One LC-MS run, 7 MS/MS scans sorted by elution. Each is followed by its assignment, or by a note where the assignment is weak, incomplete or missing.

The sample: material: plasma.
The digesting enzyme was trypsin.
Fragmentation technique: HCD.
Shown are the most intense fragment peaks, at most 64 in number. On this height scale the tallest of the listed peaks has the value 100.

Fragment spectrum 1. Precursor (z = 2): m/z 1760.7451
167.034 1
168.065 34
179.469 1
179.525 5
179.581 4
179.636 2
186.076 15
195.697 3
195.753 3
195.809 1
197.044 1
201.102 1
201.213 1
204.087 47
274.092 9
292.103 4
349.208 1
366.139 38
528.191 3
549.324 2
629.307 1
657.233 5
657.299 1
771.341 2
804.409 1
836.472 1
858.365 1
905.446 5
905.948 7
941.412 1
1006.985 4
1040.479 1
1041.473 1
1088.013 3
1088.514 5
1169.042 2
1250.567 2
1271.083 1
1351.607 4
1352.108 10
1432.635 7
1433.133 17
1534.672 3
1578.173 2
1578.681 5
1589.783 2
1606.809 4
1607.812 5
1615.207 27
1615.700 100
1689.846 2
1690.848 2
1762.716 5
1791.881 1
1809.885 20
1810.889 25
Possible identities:
#1 FVEGSHN[+1913.6770]STVSLTTK | probable
Monoisotopic mass: 3519.4769 Da
Fragment ions: {"204.087": "oxonium HexNAc", "366.139": "oxonium HexHexNAc", "168.065": "oxonium HexNAc-2H2O", "1810.889": "Y1 iso1", "1809.885": "Y1", "186.076": "oxonium HexNAc-H2O", "274.092": "oxonium NeuAc-H2O", "905.948": "Y1++ iso1", "905.446": "Y1++", "657.233": "oxonium HexHexNAcNeuAc", "1088.514": "Y3++ iso1", "1607.812": "Y0 iso1", "1606.809": "Y0", "1006.985": "Y2++", "292.103": "oxonium NeuAc", "528.191": "oxonium Hex2HexNAc", "1088.013": "Y3++", "1169.042": "Y4++", "771.341": "b7", "549.324": "y5", "657.299": "b6", "349.208": "y3", "941.412": "b9-H2O", "836.472": "y8", "629.307": "a6", "1040.479": "b10-H2O"}

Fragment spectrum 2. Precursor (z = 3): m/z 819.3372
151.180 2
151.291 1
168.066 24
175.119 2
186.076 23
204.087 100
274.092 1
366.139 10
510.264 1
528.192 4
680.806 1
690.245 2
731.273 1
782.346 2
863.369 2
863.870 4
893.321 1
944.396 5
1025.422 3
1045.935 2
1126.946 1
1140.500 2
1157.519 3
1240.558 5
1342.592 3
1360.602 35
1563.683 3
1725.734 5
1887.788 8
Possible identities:
#1 EEQFN[+1298.4760]STFR | probable
Monoisotopic mass: 2454.9909 Da
Fragment ions: {"204.087": "oxonium HexNAc", "1360.602": "Y1", "168.066": "oxonium HexNAc-2H2O", "186.076": "oxonium HexNAc-H2O", "366.139": "oxonium HexHexNAc", "1887.788": "Y4", "1725.734": "Y3", "944.396": "Y4++", "528.192": "oxonium Hex2HexNAc", "863.870": "Y3++ iso1", "1563.683": "Y2", "1157.519": "Y0", "1025.422": "Y5++", "863.369": "Y3++", "782.346": "Y2++", "175.119": "y1", "680.806": "Y1++", "510.264": "y4"}

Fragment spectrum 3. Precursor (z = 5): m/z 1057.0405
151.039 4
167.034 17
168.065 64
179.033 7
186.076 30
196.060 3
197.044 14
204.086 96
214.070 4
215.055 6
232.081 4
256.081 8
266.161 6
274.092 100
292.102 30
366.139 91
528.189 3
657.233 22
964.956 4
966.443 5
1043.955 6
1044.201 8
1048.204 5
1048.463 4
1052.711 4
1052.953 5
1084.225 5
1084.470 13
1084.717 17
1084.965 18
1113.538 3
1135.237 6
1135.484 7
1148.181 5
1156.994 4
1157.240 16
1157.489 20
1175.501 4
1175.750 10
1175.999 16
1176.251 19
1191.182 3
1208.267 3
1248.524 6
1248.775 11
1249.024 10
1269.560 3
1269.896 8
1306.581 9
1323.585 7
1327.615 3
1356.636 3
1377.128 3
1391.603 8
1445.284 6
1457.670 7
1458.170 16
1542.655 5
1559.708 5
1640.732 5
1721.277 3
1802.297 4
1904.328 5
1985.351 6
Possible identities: unidentified

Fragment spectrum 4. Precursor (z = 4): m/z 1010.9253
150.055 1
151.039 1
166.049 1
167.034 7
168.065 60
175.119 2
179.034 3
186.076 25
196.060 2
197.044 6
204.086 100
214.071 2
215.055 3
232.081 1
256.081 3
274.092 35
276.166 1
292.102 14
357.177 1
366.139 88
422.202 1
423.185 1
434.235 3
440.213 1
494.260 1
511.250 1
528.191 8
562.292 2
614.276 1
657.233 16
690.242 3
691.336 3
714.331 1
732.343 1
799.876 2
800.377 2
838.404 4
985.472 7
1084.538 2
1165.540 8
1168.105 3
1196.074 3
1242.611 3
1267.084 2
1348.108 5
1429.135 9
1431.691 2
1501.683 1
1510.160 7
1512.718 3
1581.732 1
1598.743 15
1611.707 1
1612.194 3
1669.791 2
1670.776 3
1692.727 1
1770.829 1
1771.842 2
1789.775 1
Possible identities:
#1 EN[+1913.6770]LTAPGSDSAVFFEQGTTR | probable
Monoisotopic mass: 4039.6687 Da
Fragment ions: {"204.086": "oxonium HexNAc", "366.139": "oxonium HexHexNAc", "168.065": "oxonium HexNAc-2H2O", "274.092": "oxonium NeuAc-H2O", "186.076": "oxonium HexNAc-H2O", "657.233": "oxonium HexHexNAcNeuAc", "1598.743": "y15", "292.102": "oxonium NeuAc", "1429.135": "Y4++", "1165.540": "Y1++", "528.191": "oxonium Hex2HexNAc", "1510.160": "Y5++", "985.472": "y8", "1348.108": "Y3++", "838.404": "y7", "691.336": "y6", "1242.611": "y11", "434.235": "y4", "562.292": "y5", "1267.084": "Y2++", "1084.538": "y9", "1669.791": "y16", "800.377": "y15++ iso1", "175.119": "y1", "1771.842": "y17 iso1", "799.876": "y15++", "511.250": "b5-H2O", "1770.829": "y17", "714.331": "y13-NH3++", "276.166": "y2", "357.177": "b3", "1501.683": "y14", "440.213": "b4-H2O"}

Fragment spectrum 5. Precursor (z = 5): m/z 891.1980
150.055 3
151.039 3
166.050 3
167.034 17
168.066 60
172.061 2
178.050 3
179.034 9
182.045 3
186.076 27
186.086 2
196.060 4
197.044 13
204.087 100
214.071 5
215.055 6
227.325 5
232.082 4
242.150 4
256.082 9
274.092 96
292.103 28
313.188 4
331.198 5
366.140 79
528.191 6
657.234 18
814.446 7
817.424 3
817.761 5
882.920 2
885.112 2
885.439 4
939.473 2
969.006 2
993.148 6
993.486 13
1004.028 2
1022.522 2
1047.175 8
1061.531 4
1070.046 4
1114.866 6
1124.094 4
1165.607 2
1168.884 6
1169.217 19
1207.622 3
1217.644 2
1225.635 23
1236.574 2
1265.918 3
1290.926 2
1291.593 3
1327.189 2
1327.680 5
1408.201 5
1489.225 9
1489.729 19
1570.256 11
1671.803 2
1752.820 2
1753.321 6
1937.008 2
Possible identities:
#1 LQAPLN[+2204.7724]YTEFQKPIC[+57.0215]LPSK | probable
Monoisotopic mass: 4450.9494 Da
Fragment ions: {"204.087": "oxonium HexNAc", "274.092": "oxonium NeuAc-H2O", "366.140": "oxonium HexHexNAc", "168.066": "oxonium HexNAc-2H2O", "292.103": "oxonium NeuAc", "186.076": "oxonium HexNAc-H2O", "1225.635": "Y1++", "1489.729": "Y4++ iso1", "657.234": "oxonium HexHexNAcNeuAc", "993.486": "Y4+++ iso1", "1570.256": "Y5++", "1489.225": "Y4++", "1047.175": "Y5+++", "814.446": "y7", "993.148": "Y4+++", "528.191": "oxonium Hex2HexNAc", "1327.680": "Y2++ iso1", "817.761": "Y1+++ iso1", "331.198": "y3", "1408.201": "Y3++", "1124.094": "Y0++", "313.188": "b3", "885.439": "Y2+++ iso1", "242.150": "b2", "817.424": "Y1+++", "1327.189": "Y2++", "885.112": "Y2+++"}

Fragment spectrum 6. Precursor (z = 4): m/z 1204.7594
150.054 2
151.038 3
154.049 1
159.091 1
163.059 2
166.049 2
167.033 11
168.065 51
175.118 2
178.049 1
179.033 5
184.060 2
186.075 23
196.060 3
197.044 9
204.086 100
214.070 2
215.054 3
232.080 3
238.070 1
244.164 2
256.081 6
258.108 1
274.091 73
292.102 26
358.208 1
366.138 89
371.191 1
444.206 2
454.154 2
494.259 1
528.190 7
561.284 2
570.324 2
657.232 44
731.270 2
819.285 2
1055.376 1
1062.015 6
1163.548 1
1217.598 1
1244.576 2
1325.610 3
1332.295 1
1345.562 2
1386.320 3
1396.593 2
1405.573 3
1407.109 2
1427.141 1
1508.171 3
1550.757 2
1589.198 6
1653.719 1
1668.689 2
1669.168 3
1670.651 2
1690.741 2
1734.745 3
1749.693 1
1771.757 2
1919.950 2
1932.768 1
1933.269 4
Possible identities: not identified

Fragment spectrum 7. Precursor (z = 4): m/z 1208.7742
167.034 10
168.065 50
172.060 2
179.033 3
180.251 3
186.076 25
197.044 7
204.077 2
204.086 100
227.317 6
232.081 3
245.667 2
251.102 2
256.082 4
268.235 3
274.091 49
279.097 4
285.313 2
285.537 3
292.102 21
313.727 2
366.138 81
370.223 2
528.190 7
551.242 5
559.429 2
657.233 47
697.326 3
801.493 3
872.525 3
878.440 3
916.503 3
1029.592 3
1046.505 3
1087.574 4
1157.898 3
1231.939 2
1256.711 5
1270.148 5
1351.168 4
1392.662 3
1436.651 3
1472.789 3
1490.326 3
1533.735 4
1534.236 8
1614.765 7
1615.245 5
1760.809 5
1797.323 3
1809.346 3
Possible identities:
#1 AVN[+2861.0001]ITSENLIDDVVSLIR | probable
Monoisotopic mass: 4831.0685 Da
Fragment ions: {"204.086": "oxonium HexNAc", "366.138": "oxonium HexHexNAc", "168.065": "oxonium HexNAc-2H2O", "274.091": "oxonium NeuAc-H2O", "657.233": "oxonium HexHexNAcNeuAc", "186.076": "oxonium HexNAc-H2O", "292.102": "oxonium NeuAc", "528.190": "oxonium Hex2HexNAc", "1270.148": "Y3++", "1256.711": "y11", "1351.168": "Y4++", "1087.574": "Y1++", "1472.789": "y13", "1029.592": "y9", "801.493": "y7", "916.503": "y8"}